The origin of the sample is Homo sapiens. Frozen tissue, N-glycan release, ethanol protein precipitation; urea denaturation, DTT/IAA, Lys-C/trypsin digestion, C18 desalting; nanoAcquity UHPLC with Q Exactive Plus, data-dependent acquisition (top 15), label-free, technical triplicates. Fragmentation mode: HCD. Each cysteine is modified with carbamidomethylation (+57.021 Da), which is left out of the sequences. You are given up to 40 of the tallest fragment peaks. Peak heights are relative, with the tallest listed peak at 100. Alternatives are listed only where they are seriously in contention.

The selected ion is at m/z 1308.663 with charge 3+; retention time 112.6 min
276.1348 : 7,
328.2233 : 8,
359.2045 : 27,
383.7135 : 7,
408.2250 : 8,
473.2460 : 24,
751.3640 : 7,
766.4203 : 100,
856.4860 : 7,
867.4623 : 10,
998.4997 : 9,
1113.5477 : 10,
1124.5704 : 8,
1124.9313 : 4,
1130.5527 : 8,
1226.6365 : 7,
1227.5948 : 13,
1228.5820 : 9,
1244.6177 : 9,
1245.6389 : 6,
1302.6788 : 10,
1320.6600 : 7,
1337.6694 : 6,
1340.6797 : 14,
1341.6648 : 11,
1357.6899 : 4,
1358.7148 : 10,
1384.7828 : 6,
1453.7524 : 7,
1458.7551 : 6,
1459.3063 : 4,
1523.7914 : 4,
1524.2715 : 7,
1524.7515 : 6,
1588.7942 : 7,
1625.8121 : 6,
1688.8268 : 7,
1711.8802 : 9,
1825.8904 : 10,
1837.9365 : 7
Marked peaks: 359.2045 y(3) +PSR, 473.2460 y(4) +N, 766.4203 y(7) +PPV, 383.7135 y(7)^2, 867.4623 y(8) +T, 998.4997 y(9) +M, 1113.5477 y(10) +D, 1227.5948 y(11) +N, 1340.6797 y(12) +L, 1453.7524 y(13) +L, 1825.8904 y(17), 328.2233 b(3) +TLI, 1244.6177 b(11), 1357.6899 b(12) +I, 1302.6788 precursor-17^3, 408.2250 int(PPVN)
Rank 1: TLILNPDNSFEILVDQSVVNSGNLLNDMTPPVNPSR isolated at M+1
Assignment confidence: low, 55%
Alternative assignments: TLILNPDNSFEILVDQ[Deamidated]SVVNSGNLLNDMTPPVNPSR (very low, 15%); TLILNPDNSFEILVDQSVVNSGN[Deamidated]LLNDMTPPVNPSR (very low, 10%); other (very low, 20%)
Protein: Calnexin (CANX, P27824)
Location: 239-274
Organism: Homo sapiens
Measured neutral mass: 3922.967 Da (M+1 peak)